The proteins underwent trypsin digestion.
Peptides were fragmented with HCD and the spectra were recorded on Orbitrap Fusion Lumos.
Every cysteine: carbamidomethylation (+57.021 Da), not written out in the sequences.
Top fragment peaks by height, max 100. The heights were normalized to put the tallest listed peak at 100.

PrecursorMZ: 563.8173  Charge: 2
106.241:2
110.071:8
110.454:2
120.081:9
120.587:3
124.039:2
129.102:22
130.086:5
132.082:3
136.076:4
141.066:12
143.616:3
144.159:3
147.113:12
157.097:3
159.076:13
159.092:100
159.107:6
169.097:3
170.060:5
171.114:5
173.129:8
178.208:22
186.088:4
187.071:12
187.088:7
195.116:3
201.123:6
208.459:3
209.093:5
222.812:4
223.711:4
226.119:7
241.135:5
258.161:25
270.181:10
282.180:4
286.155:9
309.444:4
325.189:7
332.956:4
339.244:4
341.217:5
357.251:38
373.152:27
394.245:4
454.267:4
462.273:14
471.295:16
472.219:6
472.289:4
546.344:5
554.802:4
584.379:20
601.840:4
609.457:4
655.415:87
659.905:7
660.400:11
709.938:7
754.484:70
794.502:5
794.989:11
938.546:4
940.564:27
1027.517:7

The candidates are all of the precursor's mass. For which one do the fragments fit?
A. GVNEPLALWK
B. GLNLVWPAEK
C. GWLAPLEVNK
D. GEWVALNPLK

GEWVALNPLK, choice D. Match counts for b and y ions: 2 for A, 2 for B, 1 for C and 10 for D.

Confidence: 0.99
Fragment assignments:
129.10  y1-H2O
130.09  y1-NH3
147.11  y1
159.08  a2
159.09  Imm-W
171.11  internal VA
187.07  b2
258.16  internal WV-CO
286.16  internal WV
325.19  internal LNP
357.25  y3
373.15  b3
454.27  y4-NH3
462.27  y8-NH3++
471.30  y4
472.22  b4
584.38  y5
655.42  y6
754.48  y7
940.56  y8